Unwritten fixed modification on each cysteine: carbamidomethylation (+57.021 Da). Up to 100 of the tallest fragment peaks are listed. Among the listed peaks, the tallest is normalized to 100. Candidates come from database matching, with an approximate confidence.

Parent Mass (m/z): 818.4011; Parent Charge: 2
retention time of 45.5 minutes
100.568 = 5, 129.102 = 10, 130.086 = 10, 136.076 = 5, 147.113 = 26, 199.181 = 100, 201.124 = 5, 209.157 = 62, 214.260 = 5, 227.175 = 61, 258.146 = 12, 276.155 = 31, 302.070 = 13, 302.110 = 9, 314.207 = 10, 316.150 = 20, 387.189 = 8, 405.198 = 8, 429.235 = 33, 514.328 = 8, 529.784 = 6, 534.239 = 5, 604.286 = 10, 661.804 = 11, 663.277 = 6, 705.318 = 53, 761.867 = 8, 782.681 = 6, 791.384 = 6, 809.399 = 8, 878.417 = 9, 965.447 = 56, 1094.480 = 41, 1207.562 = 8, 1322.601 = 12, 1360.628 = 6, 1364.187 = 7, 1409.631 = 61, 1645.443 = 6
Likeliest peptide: LLSDLESSKEEEEK, probability 0.99
Molecular formula: C68H114N16O30 | Monoisotopic mass: 1634.7887 Da | Measured neutral mass: 1634.788 Da | Order not fixed by the main ion series: none
Assignments:
mz,ion
199.181,a2
1409.631,y12
227.175,b2
965.447,y8
705.318,y12^2
1094.480,y9
429.235,b4
276.155,y2
147.113,y1
316.150,internal-LSD
258.146,y2-H2O
1322.601,y11
661.804,y11^2
129.102,y1-H2O
604.286,y10^2
130.086,y1-NH3
314.207,b3
878.417,y7
761.867,y13^2
809.399,precursor-H2O^2
1207.562,y10
405.198,y3
387.189,y3-H2O
1360.628,b12
663.277,y5
791.384,y6
201.124,internal-LS
534.239,y4

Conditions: Sample organism: Arabidopsis thaliana. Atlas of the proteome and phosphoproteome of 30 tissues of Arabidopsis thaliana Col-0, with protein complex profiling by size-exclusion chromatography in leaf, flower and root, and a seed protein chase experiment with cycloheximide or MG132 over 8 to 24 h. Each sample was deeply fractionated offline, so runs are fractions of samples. The sample: strain: Columbia-0; genotype: wild type. The proteins underwent trypsin digestion. Recorded with HCD fragmentation (instrument: Q Exactive HF).